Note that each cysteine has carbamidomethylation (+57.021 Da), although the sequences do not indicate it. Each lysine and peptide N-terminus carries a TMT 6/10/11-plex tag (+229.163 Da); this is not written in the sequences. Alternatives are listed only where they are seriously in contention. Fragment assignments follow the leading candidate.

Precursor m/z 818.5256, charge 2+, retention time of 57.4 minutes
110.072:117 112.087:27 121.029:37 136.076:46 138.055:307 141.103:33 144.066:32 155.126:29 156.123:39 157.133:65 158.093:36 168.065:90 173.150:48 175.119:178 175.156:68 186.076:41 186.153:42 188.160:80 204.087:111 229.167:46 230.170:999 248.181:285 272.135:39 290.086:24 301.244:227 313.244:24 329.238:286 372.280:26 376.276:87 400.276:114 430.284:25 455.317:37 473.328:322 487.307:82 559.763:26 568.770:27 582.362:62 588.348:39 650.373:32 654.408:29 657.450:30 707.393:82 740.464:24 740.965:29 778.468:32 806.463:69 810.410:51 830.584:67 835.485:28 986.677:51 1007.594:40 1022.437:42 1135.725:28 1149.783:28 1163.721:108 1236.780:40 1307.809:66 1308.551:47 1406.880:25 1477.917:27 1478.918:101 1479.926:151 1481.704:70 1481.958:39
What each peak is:
376.276 → y1
473.328 → y2
830.584 → y3
986.677 → y5
1236.780 → y7
1307.809 → y8
654.408 → y8 2+
329.238 → b1
400.276 → b2
487.307 → b3
650.373 → b4
707.393 → b5
806.463 → b6
1163.721 → b7
582.362 → b7 2+
455.317 → y2-H2O
301.244 → a1
372.280 → a2
778.468 → a6
1135.725 → a7
136.076 → imm(Y)
230.170 → tag ion
Putative IDs:
- VASYGVKPK	near certain
Elemental formula: C68[13C]12H133N14[15N]3O18
Bond coverage: 8 of 8
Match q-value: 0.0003
Species: Bos taurus
Precursor neutral mass: 1635.037 Da
Order taken from the database: none

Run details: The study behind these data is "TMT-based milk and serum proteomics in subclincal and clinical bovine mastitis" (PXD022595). This sample is of Bos taurus origin. Experimental condition: material: serum. Digestion was done with trypsin. Acquisition instrument: Q Exactive.